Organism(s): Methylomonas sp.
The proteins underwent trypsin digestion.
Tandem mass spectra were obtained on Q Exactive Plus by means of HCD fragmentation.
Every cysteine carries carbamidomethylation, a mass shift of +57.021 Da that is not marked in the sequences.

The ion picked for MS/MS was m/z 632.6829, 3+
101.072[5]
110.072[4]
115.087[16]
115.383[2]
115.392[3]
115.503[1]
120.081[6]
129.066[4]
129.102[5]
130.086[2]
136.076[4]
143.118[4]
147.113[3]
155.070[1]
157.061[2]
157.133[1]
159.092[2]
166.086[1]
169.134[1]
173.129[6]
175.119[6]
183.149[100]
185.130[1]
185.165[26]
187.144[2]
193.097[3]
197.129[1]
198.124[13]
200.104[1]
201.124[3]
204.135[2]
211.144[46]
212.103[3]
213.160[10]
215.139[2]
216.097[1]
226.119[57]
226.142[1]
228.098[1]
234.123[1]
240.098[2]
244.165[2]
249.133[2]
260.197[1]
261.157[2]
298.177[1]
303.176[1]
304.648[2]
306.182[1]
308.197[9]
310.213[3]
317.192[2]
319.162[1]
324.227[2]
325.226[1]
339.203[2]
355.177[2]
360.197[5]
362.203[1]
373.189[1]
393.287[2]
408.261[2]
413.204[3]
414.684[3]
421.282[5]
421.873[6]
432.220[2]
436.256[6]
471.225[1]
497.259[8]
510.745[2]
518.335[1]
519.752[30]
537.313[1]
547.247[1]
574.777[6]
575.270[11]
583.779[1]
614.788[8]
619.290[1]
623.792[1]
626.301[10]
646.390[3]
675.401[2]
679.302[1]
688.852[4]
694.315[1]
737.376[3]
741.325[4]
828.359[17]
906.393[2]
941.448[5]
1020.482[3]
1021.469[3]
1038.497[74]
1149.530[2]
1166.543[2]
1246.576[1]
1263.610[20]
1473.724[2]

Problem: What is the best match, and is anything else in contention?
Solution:
  LVPLPLPQPISDEHGQR (confident, 99%)

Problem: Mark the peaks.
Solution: 101.072 (imm. Q); 110.072 (imm. H); 169.134 (int VP-CO); 173.129 (int IS-CO); 175.119 (y1); 183.149 (int PL-CO); 185.165 (a2); 197.129 (int VP); 198.124 (int PQ-CO); 201.124 (int IS); 211.144 (int PL); 213.160 (b2); 226.119 (int PQ); 249.133 (y4++); 298.177 (int PIS); 303.176 (y2); 304.648 (y5-H2O++); 308.197 (int PLP); 310.213 (b3); 324.227 (int LPL); 339.203 (int LPQ); 360.197 (y3); 413.204 (int PISD); 414.684 (y7++); 421.282 (int PLPL); 436.256 (int PLPQ); 471.225 (y8++); 497.259 (y4); 510.745 (y9-H2O++); 518.335 (int PLPLP); 519.752 (y9++); 574.777 (y10-H2O++); 575.270 (y10-NH3++); 583.779 (y10++); 623.792 (y11-NH3++); 626.301 (y5); 646.390 (int PLPLPQ); 679.302 (int PISDEH); 688.852 (y12++); 737.376 (y13++); 741.325 (y6); 828.359 (y7); 941.448 (y8); 1020.482 (y9-H2O); 1021.469 (y9-NH3); 1038.497 (y9); 1149.530 (y10-NH3); 1246.576 (y11-NH3); 1263.610 (y11)

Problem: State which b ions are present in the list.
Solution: b2 and b3.

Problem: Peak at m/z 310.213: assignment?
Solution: The signal at m/z 310.213 is annotated b3: the first 3 residues (LVP), charge 1+.